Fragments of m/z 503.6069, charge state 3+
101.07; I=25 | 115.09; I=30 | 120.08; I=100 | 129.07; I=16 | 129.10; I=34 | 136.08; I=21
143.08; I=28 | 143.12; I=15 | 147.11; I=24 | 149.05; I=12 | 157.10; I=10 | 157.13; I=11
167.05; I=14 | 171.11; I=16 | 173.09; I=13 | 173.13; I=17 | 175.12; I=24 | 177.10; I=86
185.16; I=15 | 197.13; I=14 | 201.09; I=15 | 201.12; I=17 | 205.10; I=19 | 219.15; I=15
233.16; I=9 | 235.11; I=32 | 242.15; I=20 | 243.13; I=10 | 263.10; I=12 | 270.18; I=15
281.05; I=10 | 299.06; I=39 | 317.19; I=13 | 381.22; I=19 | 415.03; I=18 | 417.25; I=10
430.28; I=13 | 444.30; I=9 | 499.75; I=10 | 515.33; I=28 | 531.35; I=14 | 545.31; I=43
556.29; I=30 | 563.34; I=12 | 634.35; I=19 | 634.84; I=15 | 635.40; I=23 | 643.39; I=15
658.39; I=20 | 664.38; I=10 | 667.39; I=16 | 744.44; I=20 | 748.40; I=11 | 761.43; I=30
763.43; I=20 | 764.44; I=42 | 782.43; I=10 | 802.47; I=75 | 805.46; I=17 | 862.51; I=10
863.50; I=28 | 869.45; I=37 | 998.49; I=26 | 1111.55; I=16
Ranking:
1. GALGVLESDHLLER	99%
Molecular formula: C65H109N19O22; Precursor mass error: -0.4 ppm; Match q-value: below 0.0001; Precursor neutral mass: 1507.799 Da; Residues whose order the peaks leave open: G1-A2, G4-V5, S8-D9, H10-L11, L12-E13
Fragment assignments: a2 (101.07), b2 (129.07), y1 (175.12), b3 (242.15), y3 (417.25), y8 2+ (499.75), y9 2+ (556.29), y5 (667.39), y7 (869.45), y8 (998.49)
Probable second peptide in the scan: EAFLDIAAR (2+), giving b2 (201.09), y3 (317.19), y4 (430.28), y5 (545.31), y6 (658.39), y7 (805.46)

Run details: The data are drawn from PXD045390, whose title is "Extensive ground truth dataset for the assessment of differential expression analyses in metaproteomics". The enzyme used for digestion was trypsin. The fragmentation method was HCD, and the measurements were made on Orbitrap Exploris 480.